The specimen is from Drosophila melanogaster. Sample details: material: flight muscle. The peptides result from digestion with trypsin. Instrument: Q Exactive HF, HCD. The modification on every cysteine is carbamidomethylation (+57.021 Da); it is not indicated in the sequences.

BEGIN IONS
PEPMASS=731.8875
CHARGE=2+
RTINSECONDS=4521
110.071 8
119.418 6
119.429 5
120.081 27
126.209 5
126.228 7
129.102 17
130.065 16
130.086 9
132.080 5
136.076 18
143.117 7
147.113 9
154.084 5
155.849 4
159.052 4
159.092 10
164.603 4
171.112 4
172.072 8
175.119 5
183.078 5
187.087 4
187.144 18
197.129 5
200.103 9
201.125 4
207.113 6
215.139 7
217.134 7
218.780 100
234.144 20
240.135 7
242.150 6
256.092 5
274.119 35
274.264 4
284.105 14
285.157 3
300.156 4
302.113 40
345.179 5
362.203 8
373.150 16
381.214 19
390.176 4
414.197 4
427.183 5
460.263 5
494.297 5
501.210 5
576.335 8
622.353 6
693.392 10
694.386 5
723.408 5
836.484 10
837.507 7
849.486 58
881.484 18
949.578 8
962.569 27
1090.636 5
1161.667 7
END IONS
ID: DWAQLGVAQLFSK
Confidence: almost certain, 99%
Elemental formula: C68H103N17O19
Precursor error: -0.8 ppm
Backbone bonds with an ion: 10 of 12
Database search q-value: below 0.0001
Observed mass: 1461.760 Da
Residues whose order the peaks leave open: D1-W2, G6-V7
Peak identities: 120.08 -> imm(F); 129.10 -> y1-18; 130.09 -> y1-17; 143.12 -> internal-LG-28; 147.11 -> y1; 159.09 -> imm(W); 171.11 -> internal-LG; 200.10 -> internal-AQ; 234.14 -> y2; 242.15 -> internal-QL; 274.12 -> a2; 284.11 -> b2-18; 302.11 -> b2; 373.15 -> b3; 381.21 -> y3; 494.30 -> y4; 501.21 -> b4; 622.35 -> y5; 693.39 -> y6; 849.49 -> y8; 962.57 -> y9; 1090.64 -> y10; 1161.67 -> y11
Probably mixed in: GNLEVLLFTLQSK/2 at m/z 731.42, with 172.07 -> b2; 285.16 -> b3; 362.20 -> y3; 414.20 -> b4; 576.34 -> y5; 723.41 -> y6; 836.48 -> y7; 949.58 -> y8